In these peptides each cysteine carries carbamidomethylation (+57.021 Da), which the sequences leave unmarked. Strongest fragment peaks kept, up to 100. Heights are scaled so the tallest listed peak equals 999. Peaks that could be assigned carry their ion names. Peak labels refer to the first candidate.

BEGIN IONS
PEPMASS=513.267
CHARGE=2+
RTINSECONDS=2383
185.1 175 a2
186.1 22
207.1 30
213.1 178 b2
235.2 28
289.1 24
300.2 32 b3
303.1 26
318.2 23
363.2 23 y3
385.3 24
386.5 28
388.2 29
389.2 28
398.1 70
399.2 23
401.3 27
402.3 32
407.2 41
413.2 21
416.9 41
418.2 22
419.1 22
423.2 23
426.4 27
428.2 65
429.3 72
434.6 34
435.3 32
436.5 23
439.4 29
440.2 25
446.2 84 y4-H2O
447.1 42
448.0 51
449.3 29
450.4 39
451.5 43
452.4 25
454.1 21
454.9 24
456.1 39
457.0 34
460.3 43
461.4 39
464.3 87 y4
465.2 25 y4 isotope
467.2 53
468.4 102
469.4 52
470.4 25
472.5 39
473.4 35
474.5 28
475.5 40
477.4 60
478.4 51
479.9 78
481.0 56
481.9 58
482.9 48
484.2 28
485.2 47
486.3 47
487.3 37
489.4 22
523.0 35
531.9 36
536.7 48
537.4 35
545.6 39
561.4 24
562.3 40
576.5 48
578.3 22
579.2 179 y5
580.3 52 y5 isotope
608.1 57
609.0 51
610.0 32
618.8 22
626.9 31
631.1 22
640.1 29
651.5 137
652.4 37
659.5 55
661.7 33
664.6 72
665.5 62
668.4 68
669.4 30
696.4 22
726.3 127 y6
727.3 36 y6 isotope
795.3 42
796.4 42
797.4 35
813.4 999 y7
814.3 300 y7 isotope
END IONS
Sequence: LVSFDTTSR
Posterior probability: 99%
Alternative assignments: none
PTMs: none
Chemical formula: C44H72N12O16
Calculated monoisotopic mass: 1024.5189 Da
Bond coverage: 5 of 8
Source protein: Glutamamyl carboxypeptidase (TCDM_07976, V5D9A3)
Protein positions: 10-18

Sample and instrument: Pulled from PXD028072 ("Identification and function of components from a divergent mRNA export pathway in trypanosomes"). Source species: Trypanosoma cruzi Dm28c. Sample details: strain: Dm28c; treatment: pull-down bait TcSub2. Enzyme used for proteolysis: trypsin. The mass spectrometer used for acquisition was LTQ Orbitrap XL ETD. Expect fragment mass errors of up to 0.5 m/z.